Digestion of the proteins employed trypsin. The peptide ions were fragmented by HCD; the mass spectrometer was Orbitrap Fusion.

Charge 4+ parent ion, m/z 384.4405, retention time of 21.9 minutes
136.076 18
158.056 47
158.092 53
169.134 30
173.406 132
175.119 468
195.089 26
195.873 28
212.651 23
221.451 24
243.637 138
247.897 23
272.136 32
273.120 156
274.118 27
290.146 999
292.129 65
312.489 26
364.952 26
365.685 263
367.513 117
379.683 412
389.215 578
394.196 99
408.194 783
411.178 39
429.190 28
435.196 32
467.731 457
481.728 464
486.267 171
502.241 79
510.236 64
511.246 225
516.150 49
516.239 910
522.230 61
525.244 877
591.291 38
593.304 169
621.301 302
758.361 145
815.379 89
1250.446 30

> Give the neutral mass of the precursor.
Subtract 1.00728 from the m/z and multiply the result by 4: 1533.733 Da.

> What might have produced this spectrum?
#1 YRDSVHGFSPVDR | 99%

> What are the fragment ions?
136.076 is imm(Y), 158.092 is y1-NH3, 175.119 is y1, 195.089 is internal HG, 243.637 is y4(2+), 272.136 is y2-H2O, 273.120 is y2-NH3, 274.118 is internal GFS-H2O, 290.146 is y2, 292.129 is internal GFS, 379.683 is b6(2+), 389.215 is y3, 408.194 is b7(2+), 429.190 is internal HGFS, 435.196 is b3, 481.728 is b8(2+), 486.267 is y4, 516.239 is b9-H2O(2+), 522.230 is b4, 525.244 is b9(2+), 593.304 is a5, 621.301 is b5, 758.361 is b6, 815.379 is b7